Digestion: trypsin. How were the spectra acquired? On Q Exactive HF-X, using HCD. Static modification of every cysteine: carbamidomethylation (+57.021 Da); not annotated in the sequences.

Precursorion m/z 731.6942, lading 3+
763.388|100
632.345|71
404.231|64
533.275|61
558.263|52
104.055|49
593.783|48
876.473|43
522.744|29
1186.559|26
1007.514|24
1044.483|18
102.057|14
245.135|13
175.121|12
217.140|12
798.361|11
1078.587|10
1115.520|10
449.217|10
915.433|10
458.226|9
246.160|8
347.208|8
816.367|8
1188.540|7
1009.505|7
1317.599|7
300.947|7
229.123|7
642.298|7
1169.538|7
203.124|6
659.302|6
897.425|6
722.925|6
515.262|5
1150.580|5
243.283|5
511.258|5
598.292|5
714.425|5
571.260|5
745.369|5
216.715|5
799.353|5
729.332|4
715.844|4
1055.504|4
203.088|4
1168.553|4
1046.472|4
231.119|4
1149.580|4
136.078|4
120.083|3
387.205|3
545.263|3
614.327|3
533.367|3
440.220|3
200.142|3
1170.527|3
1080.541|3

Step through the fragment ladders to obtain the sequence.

Precursor: m/z 731.6942; charge: 3+; neutral mass: 2192.061 Da.

y series, C-terminal residue first, counted from water plus a proton (19.018):
y1 175.121: +156.103 = R
y2 246.160: +71.039 = A
y3 347.208: +101.048 = T
y4 404.231: +57.023 = G
y5 533.275: +129.044 = E
y6 632.345: +99.070 = V
y7 763.388: +131.043 = M
y8 876.473: +113.085 = L/I
y9 1007.514: +131.041 = M
Last y ion to MH+: 1185.55 = an unread stretch

b ladder, read from the N-terminal end, beginning with a proton (1.007):
b(n) 571.260: +570.253 = an unread stretch
b(n) 642.298: +71.038 = A
b(n) 729.332: +87.034 = S
b(n) 816.367: +87.035 = S
b(n) 915.433: +99.066 = V
b(n) 1044.483: +129.050 = E
b(n) 1115.520: +71.037 = A
b(n) 1186.559: +71.039 = A
b(n) 1317.599: +131.040 = M

Together the steps give <570.253>ASSVEAAMLMVEGTAR, with each open stretch written as its mass. L = Leu or Ile.

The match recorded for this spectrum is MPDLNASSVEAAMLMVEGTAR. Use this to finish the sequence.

- MPDLN: calculated 570.247, observed 570.253
Whole peptide: calculated 2192.028 Da, measured 2192.061.

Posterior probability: 0.95
Peak annotations:
- 175.121: y_1
- 246.160: y_2
- 347.208: y_3
- 404.231: y_4
- 533.275: y_5
- 632.345: y_6
- 763.388: y_7
- 876.473: y_8
- 1007.514: y_9
- 571.260: b_5
- 642.298: b_6
- 729.332: b_7
- 816.367: b_8
- 915.433: b_9
- 1044.483: b_10
- 1115.520: b_11
- 1186.559: b_12
- 1317.599: b_13
- 387.205: y_4-NH3
- 515.262: y_5-H2O
- 798.361: b_8-H2O
- 897.425: b_9-H2O
- 1168.553: b_12-H2O
- 1169.538: b_12-NH3
- 203.088: AM internal
- 203.124: MV-CO internal
- 217.140: ML-CO internal
- 229.123: DL internal
- 231.119: MV internal
- 245.135: ML internal
- 440.220: PDLN internal
- 511.258: PDLNA internal
- 598.292: PDLNAS internal
- 102.057: immonium E
- 104.055: immonium M